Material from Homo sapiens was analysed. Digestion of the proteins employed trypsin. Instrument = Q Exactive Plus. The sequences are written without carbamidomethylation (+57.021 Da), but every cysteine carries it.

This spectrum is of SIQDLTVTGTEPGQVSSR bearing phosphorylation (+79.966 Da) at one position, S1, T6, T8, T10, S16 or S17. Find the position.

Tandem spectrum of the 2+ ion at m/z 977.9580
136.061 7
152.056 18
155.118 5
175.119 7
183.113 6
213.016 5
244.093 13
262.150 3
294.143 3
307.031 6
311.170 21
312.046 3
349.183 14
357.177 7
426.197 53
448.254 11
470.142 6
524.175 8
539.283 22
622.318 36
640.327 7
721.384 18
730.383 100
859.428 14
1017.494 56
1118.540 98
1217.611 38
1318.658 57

What is seen for b4 at 524.175 and y13 at 1318.658 fits S1 and does not fit T6. With the modification on S1 there is a fit to y11 at 1118.540, y12 at 1217.611 and y13 at 1318.658; with it on T8 there is not. The modification must be on S1, not on T10, to fit y10 at 1017.494, y11 at 1118.540 and y13 at 1318.658. The modification is located at S1, i.e. S(ph)IQDLTVTGTEPGQVSSR.

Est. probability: 99%
Interpreted peaks:
m/z 730.383: y7
m/z 1118.540: y11
m/z 1318.658: y13
m/z 1017.494: y10
m/z 426.197: b4-H3PO4
m/z 1217.611: y12
m/z 539.283: b5-H3PO4
m/z 311.170: b3-H3PO4
m/z 859.428: y8
m/z 349.183: y3
m/z 244.093: int QD
m/z 448.254: y4
m/z 524.175: b4
m/z 357.177: int IQD
m/z 640.327: b6-H3PO4
m/z 175.119: y1
m/z 183.113: b2-H3PO4
m/z 262.150: y2